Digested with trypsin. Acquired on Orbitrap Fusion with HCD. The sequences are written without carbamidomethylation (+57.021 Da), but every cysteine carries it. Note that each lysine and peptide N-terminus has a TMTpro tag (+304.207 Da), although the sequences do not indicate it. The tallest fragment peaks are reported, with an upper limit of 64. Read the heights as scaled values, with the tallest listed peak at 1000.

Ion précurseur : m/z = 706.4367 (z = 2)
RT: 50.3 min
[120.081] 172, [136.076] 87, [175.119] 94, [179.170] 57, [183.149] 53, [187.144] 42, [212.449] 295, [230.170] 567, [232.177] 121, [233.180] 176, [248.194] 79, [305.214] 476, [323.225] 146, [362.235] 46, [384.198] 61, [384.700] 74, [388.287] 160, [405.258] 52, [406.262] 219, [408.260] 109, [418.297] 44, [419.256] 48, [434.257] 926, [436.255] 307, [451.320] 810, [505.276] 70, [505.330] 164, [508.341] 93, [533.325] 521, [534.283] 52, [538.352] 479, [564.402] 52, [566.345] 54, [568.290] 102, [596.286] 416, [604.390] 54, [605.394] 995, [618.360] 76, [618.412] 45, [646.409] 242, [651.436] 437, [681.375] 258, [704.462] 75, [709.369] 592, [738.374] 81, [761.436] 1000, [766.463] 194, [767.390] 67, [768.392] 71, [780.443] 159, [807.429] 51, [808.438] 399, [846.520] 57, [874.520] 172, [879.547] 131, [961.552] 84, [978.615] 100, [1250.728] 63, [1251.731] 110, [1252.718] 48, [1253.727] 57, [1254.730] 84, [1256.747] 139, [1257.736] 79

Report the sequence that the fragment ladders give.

With a charge of 2+, the precursor at m/z 706.4367 amounts to 1410.859 Da as a neutral molecule.

We read the y series from the C-terminus, starting from water plus a proton (19.018):
y1 451.320: +432.302 = K(+304.21)
y2 538.352: +87.032 = S
y3 651.436: +113.084 = L/I
y4 766.463: +115.027 = D
y5 879.547: +113.084 = L/I
y6 978.615: +99.068 = V
Subtract the last y ion from the whole peptide (MH+): 433.25 = E with the terminal +304.21

The b ions, taken from the N-terminus, build up from a proton (1.007):
b1 434.257: +433.250 = E with the terminal +304.21
b2 533.325: +99.068 = V
b3 646.409: +113.084 = L/I
b4 761.436: +115.027 = D
b5 874.520: +113.084 = L/I
b6 961.552: +87.032 = S
Beyond the last b ion, up to the whole peptide (MH+, less water): 432.30 = K(+304.21)

The matched peptide reads EVLDISK and has a calculated mass of 1410.858 Da. The mass differences alone cannot distinguish L from I.

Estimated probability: 0.99
Assigned peaks:
* 305.21 = tag ion
* 406.26 = a1
* 434.26 = b1
* 451.32 = y1
* 505.33 = a2
* 533.33 = b2
* 538.35 = y2
* 618.41 = a3
* 646.41 = b3
* 651.44 = y3
* 761.44 = b4
* 766.46 = y4
* 846.52 = a5
* 874.52 = b5
* 879.55 = y5
* 961.55 = b6
* 978.62 = y6